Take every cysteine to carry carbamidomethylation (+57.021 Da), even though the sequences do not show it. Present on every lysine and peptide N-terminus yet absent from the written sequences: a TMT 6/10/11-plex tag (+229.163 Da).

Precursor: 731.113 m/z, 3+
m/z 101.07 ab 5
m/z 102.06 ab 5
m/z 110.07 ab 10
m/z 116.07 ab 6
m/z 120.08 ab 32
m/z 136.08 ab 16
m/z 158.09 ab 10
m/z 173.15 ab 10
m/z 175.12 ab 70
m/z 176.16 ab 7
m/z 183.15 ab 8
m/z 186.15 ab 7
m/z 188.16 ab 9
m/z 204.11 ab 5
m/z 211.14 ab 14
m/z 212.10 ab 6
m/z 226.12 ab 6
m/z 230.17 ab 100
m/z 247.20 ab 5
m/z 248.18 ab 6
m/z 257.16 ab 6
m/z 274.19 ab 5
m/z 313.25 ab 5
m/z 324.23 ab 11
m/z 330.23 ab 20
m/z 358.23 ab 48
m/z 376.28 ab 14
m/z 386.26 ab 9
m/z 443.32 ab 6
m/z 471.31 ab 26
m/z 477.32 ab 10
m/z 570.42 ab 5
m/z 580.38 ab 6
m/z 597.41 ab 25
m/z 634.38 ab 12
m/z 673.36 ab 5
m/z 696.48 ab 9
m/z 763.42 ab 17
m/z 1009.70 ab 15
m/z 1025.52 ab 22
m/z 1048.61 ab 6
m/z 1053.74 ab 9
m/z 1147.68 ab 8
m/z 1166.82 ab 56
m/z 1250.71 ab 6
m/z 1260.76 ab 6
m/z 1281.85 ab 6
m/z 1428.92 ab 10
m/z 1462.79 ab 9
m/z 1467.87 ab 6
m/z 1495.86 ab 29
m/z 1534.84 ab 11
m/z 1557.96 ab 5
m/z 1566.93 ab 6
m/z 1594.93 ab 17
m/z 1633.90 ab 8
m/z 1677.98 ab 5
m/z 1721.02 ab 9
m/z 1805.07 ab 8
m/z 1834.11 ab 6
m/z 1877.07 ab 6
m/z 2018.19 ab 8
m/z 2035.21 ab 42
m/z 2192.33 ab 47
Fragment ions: imm Q at 101.07; imm E at 102.06; imm F at 120.08; imm Y at 136.08; y1-NH3+ at 158.09; y1+ at 175.12; internal PL-CO at 183.15; internal PL at 211.14; cleaved tag at 230.17; y2-NH3+ at 257.16; y2+ at 274.19; internal PLL at 324.23; a1+ at 330.23; b1+ at 358.23; a2+ at 443.32; b2+ at 471.31; internal IKV at 570.42; y5-NH3+ at 580.38; y5+ at 597.41; b3+ at 634.38; y6+ at 696.48; b4+ at 763.42; b6+ at 1025.52; y7+ at 1053.74; y8+ at 1166.82; y9+ at 1281.85; y10+ at 1428.92; a8+ at 1467.87; b8+ at 1495.86; y11+ at 1557.96; a9+ at 1566.93; b9+ at 1594.93; y12+ at 1721.02; b11+ at 1805.07; y13+ at 1834.11
Rank 1: QLYEFDIKVPLLVR [99%]
PTMs: only the fixed ones; Chemical formula: C99[13C]8H173N21[15N]2O25; Calculated monoisotopic mass: 2190.3182 Da; Cleavages seen: 12 of 13; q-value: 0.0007; Species: Homo sapiens; Observed mass: 2190.317 Da; Residues whose order the peaks leave open: P10-L11

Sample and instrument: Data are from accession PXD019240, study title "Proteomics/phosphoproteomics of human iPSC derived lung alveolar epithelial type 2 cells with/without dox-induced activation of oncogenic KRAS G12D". Taxon: Homo sapiens. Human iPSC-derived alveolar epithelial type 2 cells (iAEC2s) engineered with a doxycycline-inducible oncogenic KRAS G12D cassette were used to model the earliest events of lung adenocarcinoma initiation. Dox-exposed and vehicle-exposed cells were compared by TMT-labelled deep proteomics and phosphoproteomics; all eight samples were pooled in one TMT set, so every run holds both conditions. Conditions of this sample: strain: iPSC line with NKX2-1 GFP and SFTPC tdTomato reporters; material: iPSC-derived alveolar epithelial type 2 cells; genotype: doxycycline-inducible KRAS G12D in AAVS1; extract: whole proteome; tmt mix: doxycycline vs vehicle. Peptides were generated by digestion with trypsin. MS/MS acquired on Q Exactive HF-X. Fragments with a clear isotope pattern were recalculated as singly charged ions.